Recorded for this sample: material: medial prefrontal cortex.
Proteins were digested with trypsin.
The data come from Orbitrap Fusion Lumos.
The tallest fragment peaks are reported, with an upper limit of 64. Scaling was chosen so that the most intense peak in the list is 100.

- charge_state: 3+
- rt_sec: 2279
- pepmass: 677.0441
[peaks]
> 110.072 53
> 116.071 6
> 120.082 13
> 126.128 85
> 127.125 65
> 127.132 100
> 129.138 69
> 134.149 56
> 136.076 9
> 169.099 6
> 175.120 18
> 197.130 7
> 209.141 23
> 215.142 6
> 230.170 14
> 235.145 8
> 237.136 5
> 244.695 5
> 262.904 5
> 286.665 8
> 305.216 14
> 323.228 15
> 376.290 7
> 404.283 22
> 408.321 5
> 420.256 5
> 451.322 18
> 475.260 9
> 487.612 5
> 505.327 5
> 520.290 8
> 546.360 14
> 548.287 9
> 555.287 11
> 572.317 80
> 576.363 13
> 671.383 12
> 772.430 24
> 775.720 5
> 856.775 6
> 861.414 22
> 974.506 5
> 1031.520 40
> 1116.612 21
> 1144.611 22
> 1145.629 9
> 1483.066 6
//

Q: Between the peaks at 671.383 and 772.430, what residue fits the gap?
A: Spacing 101.047 -> threonine (T), residue mass 101.048.

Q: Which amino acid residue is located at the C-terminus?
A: Arginine (R)

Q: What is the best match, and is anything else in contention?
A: VYTRPEDLGLLTVPATQR
How sure: confident

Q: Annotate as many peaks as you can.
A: y1 175.120, y4 475.260, y5 572.317, y5++ 286.665, y6 671.383, y7 772.430, b4 520.290, b7 861.414, b8 974.506, b9 1031.520, b10 1144.611, y5-NH3 555.287, a2 235.145, a10 1116.612, imm(Y) 136.076